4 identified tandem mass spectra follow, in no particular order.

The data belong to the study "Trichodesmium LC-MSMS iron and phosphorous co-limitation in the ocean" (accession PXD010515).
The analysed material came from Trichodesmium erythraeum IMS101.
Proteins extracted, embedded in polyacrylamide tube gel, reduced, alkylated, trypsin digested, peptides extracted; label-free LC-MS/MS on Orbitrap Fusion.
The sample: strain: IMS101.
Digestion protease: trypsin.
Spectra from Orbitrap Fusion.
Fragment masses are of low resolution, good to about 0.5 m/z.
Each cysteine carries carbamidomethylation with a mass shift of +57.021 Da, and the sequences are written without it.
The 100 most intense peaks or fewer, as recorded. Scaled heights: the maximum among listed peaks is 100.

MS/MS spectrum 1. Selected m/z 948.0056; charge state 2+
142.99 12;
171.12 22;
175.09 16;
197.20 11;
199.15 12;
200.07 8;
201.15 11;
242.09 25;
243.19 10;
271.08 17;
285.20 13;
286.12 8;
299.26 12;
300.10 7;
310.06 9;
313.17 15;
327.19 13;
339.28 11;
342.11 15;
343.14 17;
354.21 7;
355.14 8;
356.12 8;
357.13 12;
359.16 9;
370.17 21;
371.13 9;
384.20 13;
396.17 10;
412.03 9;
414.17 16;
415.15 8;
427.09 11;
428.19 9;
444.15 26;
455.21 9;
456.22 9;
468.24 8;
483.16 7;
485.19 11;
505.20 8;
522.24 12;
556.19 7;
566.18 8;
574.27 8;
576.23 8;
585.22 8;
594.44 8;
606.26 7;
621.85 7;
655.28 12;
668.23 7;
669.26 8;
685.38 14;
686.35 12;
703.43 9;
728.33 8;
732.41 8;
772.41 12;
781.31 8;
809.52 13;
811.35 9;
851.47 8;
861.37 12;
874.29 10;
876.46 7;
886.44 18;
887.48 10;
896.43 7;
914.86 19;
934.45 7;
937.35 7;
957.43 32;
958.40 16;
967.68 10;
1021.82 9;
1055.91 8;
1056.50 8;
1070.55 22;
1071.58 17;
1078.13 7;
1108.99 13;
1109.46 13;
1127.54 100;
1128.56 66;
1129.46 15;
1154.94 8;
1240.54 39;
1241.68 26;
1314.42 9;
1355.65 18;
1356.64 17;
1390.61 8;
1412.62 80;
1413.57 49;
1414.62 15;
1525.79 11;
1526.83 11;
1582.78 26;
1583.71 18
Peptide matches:
1) AVAAGIGDIGLANSYYLAR: 99%
Peak identities:
142.99  a2
171.12  b2
175.09  y1
242.09  b3
285.20  a4
313.17  b4
342.11  a5 or y3-NH3
359.16  y3
370.17  b5
455.21  a6
483.16  b6
505.20  y4-NH3
522.24  y4 or b7-H2O
655.28  b8
668.23  y5-NH3
685.38  y5
772.41  y6
886.44  y7
887.48  y7 M+1
957.43  y8
958.40  y8 M+1
1070.55  y9
1071.58  y9 M+1
1127.54  y10
1128.56  y10 M+1
1240.54  y11
1241.68  y11 M+1
1355.65  y12
1412.62  y13
1413.57  y13 M+1
1525.79  y14
1526.83  y14 M+1
1582.78  y15
1583.71  y15 M+1

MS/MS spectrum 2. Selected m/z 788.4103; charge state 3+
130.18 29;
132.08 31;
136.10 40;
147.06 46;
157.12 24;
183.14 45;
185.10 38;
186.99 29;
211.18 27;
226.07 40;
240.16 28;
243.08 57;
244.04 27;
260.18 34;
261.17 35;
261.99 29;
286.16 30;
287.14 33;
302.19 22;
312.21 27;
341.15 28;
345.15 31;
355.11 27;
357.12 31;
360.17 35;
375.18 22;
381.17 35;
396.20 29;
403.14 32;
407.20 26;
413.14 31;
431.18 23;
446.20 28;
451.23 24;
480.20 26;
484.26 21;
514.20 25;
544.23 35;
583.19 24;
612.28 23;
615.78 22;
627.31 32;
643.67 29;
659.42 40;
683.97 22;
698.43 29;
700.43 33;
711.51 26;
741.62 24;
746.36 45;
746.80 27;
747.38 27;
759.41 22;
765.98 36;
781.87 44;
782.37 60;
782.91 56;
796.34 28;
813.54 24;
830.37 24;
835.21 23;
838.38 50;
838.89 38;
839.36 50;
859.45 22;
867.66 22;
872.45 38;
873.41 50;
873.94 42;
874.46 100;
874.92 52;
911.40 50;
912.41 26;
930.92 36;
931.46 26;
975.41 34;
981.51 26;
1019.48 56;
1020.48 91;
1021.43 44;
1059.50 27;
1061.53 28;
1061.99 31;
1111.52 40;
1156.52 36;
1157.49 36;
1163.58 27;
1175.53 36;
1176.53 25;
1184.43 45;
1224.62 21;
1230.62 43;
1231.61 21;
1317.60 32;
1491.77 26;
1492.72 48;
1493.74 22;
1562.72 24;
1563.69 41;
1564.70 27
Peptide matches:
1) NQCTIALAGGNTPRPLYEFIK: 99%
Peak identities:
130.18  y1-NH3
136.10  imm(Y)
147.06  y1
243.08  b2
260.18  y2
375.18  a3
403.14  b3
407.20  y3
583.19  y16+++
746.36  y13++
781.87  y14++
838.38  y15++
872.45  b8
874.46  y16++
930.92  y17++
981.51  y18++
1061.53  y19++
1491.77  y13
1562.72  y14

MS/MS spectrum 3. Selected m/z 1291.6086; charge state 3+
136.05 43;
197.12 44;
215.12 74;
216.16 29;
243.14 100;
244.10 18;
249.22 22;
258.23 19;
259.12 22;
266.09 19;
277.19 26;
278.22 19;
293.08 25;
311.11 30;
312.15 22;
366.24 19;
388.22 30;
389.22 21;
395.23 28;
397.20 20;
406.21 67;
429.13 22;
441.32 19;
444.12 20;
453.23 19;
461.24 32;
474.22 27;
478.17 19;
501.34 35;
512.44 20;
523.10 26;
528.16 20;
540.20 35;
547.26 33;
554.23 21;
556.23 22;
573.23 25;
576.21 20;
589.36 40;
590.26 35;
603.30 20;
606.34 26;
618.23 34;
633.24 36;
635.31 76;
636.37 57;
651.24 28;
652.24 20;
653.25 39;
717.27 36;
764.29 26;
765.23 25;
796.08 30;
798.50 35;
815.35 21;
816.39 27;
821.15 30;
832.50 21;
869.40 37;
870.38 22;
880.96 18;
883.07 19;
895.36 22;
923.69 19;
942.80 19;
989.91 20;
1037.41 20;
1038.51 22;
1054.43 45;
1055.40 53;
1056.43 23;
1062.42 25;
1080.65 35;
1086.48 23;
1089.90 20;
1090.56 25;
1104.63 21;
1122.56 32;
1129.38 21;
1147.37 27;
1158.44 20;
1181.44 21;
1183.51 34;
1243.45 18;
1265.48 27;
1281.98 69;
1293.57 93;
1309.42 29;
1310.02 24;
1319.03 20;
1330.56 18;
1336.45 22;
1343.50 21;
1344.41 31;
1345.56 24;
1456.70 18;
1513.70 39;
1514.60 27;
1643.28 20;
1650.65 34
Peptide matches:
1) EIYLGGTVYEIPCHQQPVFQGICEGQSFPYAER: 90%
Peak identities:
136.05  imm(Y)
215.12  a2
243.14  b2
388.22  b3-H2O
406.21  b3
576.21  b5
618.23  y5-NH3
633.24  b6
635.31  y5
815.35  b8-H2O
869.40  y7
870.38  y7 M+1
880.96  b15++
1054.43  y9
1183.51  y10
1265.48  b22++
1343.50  y11
1456.70  y12
1513.70  y13
1514.60  y13 M+1

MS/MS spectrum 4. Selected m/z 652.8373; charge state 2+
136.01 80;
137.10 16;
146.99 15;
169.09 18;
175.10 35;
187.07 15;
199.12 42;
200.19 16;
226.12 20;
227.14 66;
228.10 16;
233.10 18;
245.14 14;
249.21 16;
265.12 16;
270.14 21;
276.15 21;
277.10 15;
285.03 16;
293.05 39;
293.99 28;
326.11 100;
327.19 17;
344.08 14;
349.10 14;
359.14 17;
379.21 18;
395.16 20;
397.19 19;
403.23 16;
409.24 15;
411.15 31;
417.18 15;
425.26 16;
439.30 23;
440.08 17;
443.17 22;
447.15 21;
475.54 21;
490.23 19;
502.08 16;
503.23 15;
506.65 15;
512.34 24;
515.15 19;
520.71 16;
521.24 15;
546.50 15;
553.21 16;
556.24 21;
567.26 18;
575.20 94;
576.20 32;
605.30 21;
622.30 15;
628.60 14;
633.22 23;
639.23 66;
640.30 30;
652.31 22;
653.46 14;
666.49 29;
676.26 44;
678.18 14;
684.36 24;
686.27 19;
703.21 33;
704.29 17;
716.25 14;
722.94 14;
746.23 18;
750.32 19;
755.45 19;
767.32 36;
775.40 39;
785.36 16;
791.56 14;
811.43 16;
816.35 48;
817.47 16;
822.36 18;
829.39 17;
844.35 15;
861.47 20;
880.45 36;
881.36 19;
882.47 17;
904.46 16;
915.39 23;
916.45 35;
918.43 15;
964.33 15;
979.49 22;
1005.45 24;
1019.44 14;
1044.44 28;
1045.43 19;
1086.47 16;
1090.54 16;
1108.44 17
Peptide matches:
1) VPEVLQPYM[Oxidation]GR: 99%
Peak identities:
136.01  imm(Y)
169.09  a2
175.10  y1
326.11  b3
379.21  y3
397.19  a4
425.26  b4
490.23  y8++
639.23  y5
640.30  y5 M+1
750.32  y6-NH3
767.32  y6
880.45  y7
881.36  y7 M+1
979.49  y8
1090.54  y9-H2O
1108.44  y9